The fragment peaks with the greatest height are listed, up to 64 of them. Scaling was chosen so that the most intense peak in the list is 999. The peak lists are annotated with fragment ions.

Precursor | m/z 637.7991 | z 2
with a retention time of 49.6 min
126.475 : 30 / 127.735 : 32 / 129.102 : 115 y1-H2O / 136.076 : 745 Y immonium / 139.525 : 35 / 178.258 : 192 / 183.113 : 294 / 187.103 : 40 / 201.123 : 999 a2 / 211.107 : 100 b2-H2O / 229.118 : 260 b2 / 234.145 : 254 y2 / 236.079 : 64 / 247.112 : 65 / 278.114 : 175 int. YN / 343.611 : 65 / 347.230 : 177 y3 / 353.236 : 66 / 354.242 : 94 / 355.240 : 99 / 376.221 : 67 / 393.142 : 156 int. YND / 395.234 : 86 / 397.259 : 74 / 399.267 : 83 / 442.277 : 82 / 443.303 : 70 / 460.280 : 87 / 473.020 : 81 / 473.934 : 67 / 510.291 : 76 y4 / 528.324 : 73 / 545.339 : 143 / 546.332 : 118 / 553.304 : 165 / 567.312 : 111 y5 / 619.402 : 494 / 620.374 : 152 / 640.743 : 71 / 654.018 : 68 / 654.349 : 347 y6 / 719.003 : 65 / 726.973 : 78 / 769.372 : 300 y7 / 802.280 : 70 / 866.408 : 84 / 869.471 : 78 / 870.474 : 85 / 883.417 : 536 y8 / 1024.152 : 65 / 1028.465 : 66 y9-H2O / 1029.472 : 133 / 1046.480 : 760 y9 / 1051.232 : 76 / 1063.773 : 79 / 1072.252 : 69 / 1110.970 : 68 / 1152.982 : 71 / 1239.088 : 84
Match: EVYNDSGYLSK
Match probability: 99%
Elemental formula: C56H83N13O21
Theoretical neutral mass: 1273.5826 Da
Mass error: +0.8 ppm
Explained intensity: 55%
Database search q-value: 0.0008
Taxon: Homo sapiens
Order not shown by the fragments: E1-V2, S10-K11

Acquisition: Sample origin: Homo sapiens. Experimental condition: clinical group: acute myeloid leukemia; extract: HLA-bound peptides (immunoprecipitation). No enzymatic digestion preceded the measurement of these peptides. Peptide fragmentation: HCD.